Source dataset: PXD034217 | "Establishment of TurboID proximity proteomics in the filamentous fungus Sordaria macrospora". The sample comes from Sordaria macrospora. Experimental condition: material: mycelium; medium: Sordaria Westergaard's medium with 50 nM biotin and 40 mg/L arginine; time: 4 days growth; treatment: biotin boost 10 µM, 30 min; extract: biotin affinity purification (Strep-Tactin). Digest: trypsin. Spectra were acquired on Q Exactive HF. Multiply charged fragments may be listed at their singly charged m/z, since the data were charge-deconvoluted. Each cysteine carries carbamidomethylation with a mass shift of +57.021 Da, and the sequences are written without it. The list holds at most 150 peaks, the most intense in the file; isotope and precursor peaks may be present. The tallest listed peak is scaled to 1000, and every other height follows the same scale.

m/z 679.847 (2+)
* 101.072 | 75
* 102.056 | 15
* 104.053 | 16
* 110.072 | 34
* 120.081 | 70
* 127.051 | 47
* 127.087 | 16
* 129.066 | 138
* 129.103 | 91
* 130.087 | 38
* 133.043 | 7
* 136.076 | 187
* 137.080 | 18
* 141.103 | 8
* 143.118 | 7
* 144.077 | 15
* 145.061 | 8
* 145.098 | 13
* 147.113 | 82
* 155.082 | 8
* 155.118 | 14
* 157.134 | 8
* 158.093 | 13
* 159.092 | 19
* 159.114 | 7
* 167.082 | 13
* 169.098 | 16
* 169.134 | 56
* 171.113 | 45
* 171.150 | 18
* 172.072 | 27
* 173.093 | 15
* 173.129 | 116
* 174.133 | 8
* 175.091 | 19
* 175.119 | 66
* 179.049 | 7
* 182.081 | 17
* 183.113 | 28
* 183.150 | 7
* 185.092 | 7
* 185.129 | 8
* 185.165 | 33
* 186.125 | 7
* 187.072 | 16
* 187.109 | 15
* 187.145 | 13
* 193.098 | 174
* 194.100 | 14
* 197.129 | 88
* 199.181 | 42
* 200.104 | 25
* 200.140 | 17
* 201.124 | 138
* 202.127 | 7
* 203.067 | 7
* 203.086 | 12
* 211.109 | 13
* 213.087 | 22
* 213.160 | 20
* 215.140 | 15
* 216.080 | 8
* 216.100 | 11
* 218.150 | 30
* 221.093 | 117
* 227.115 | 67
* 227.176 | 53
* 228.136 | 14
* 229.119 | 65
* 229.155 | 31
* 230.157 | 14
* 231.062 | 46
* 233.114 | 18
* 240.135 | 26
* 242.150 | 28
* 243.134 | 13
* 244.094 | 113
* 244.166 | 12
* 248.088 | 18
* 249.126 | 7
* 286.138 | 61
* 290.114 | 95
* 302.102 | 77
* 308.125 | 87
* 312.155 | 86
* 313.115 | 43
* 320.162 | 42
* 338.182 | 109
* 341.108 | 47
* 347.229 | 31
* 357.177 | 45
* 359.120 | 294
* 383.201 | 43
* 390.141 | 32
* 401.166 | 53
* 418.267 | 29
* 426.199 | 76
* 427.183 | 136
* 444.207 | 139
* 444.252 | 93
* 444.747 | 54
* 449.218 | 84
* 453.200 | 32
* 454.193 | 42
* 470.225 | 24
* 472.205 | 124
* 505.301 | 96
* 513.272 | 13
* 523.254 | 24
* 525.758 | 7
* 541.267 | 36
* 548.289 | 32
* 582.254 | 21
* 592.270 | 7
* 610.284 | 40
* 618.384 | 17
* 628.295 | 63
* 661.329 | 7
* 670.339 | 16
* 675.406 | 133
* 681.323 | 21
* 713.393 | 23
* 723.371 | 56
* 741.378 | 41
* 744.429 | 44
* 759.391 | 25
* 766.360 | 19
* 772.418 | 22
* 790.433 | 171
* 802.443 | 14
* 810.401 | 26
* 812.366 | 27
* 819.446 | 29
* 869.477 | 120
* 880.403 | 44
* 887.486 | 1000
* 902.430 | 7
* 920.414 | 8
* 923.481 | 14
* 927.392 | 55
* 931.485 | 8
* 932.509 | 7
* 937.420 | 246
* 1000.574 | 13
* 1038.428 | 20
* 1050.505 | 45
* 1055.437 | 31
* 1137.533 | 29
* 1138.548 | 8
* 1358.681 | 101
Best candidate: GADDLPN[+0.9840]GISASIK (prob. 0.99)
Theoretical neutral mass: 1357.6725 Da | Bond coverage: 11 of 13 | Source protein: Nitrite reductase [NAD(P)H] (SMACR_03842, A0A8S9A529)
Peaks accounted for: 147.113 -> y1, 347.229 -> y3, 418.267 -> y4, 505.301 -> y5, 618.384 -> y6, 675.406 -> y7, 790.433 -> y8, 887.486 -> y9, 444.252 -> y9 2+, 1000.574 -> y10, 129.066 -> b2, 244.094 -> b3, 359.120 -> b4, 472.205 -> b5, 129.103 -> y1-H2O, 130.087 -> y1-NH3, 772.418 -> y8-H2O, 869.477 -> y9-H2O, 341.108 -> b4-H2O, 454.193 -> b5-H2O, 101.072 -> a2, 216.100 -> a3, 444.207 -> a5, 1358.681 -> p, 470.225 -> int. PN[+0.9840]GIS, 541.267 -> int. PN[+0.9840]GISA